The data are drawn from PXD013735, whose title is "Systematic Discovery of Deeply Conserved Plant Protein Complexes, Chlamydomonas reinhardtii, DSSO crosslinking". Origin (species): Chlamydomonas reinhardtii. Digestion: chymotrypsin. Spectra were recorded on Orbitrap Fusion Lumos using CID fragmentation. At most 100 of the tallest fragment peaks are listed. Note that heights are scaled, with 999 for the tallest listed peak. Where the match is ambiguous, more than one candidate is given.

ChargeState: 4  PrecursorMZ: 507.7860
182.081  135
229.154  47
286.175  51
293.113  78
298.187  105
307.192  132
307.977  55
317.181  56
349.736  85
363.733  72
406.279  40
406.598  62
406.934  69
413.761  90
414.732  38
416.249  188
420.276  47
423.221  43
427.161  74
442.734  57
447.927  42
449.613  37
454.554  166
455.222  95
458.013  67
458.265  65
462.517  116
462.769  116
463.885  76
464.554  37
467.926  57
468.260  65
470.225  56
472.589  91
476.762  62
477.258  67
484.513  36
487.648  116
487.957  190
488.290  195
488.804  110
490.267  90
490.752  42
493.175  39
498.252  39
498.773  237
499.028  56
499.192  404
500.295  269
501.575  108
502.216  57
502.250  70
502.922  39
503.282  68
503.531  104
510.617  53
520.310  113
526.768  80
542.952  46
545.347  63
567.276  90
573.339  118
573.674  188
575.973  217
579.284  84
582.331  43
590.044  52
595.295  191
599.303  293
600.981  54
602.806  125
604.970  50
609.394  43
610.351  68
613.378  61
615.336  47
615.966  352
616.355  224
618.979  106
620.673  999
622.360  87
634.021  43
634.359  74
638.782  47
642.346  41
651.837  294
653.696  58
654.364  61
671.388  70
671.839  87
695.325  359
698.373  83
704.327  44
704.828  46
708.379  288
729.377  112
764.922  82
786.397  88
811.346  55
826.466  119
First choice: GRGTKIILHLKEDQKEY (0.99)
Mods: none
Theoretical neutral mass: 2027.1164 Da
Precursor mass error: -0.7 ppm
Share of listed intensity explained: 33%
Protein: Histidine kinase/HSP90-like ATPase domain-containing protein (CHLRE_09g386750v5, A8J1U1)
Location: 172-188
Protein's organism: Chlamydomonas reinhardtii
Measured neutral mass: 2027.115 Da
Residues whose order the peaks leave open: G1-K5, Q14-K15
Explained peaks: 182.081 y1, 293.113 y2-H2O, 298.187 b6-H2O++, 307.192 b6++, 363.733 b7++, 406.598 b11+++, 406.934 b11+++ isotope, 420.276 b8++, 449.613 b12+++, 470.225 y7++, 472.589 y11+++, 487.957 b13+++, 488.290 b13+++ isotope, 488.804 b9++, 500.295 b5, 503.282 precursor-H2O++++, 503.531 precursor-NH3++++, 526.768 y8++, 545.347 b10++, 567.276 y4, 573.339 b15+++, 573.674 b15+++ isotope, 595.295 y9++, 609.394 b11++, 613.378 b6, 616.355 b16+++, 651.837 y10++, 708.379 y11++, 764.922 y12++, 811.346 y6